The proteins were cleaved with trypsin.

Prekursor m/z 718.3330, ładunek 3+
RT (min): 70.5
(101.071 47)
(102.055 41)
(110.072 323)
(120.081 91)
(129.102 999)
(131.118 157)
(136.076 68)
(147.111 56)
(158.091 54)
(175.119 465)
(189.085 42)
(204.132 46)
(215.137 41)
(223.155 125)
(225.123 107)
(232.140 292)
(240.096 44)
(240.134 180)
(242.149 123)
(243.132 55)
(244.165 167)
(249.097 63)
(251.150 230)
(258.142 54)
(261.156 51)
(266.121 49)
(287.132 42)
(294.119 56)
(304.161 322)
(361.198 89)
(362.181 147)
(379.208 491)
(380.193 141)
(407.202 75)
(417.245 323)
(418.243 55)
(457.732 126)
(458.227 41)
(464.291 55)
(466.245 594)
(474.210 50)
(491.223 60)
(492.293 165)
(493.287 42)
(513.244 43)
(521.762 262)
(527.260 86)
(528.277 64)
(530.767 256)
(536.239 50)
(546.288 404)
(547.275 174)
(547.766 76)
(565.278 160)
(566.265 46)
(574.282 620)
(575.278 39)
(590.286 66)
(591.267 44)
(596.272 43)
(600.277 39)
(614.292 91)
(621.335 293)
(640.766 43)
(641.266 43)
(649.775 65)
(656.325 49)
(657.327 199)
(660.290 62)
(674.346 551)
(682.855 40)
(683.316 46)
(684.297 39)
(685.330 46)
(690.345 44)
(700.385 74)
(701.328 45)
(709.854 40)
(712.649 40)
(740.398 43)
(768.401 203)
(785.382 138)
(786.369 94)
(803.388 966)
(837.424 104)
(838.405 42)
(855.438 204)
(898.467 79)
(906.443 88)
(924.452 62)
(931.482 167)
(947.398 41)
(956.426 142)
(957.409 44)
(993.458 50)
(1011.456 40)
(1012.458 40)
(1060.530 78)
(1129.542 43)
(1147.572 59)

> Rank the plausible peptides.
IQHLEFSC[Trioxidation]SEKEQEIER, 90%

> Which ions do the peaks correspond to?
y1+ = 175.119, y2+ = 304.161, y3+ = 417.245, y4+ = 546.288, y5+ = 674.346, y6+ = 803.388, y7+ = 931.482, y7++ = 466.245, y8+ = 1060.530, y8++ = 530.767, y9++ = 574.282, y10++ = 649.775, y15++ = 956.426, b2+ = 242.149, b3+ = 379.208, b4+ = 492.293, b5+ = 621.335, b6+ = 768.401, b7+ = 855.438, y1-NH3+ = 158.091, y2-NH3+ = 287.132, y4-H2O+ = 528.277, y6-H2O+ = 785.382, y6-NH3+ = 786.369, y7-NH3++ = 457.732, y8-H2O++ = 521.762, y9-H2O+ = 1129.542, y9-H2O++ = 565.278, y10-NH3++ = 641.266, y11-H2O++ = 684.297, y16-H2O++ = 1011.456, b2-NH3+ = 225.123, b3-H2O+ = 361.198, b3-NH3+ = 362.181, b7-H2O+ = 837.424, b7-NH3+ = 838.405, parent-NH3+++ = 712.649, LE-CO internal = 215.137, HL-CO internal = 223.155, LE internal = 243.132, HL internal = 251.150, HLE internal = 380.193, HLEF internal = 527.260, imm(Q) = 101.071, imm(E) = 102.055, imm(H) = 110.072, imm(F) = 120.081

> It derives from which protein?
Voltage-gated hydrogen channel 1 (Hvcn1, Q3U2S8), residues 238 to 254.

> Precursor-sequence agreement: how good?
Calculated m/z 718.3320 implies an error of +1.3 ppm.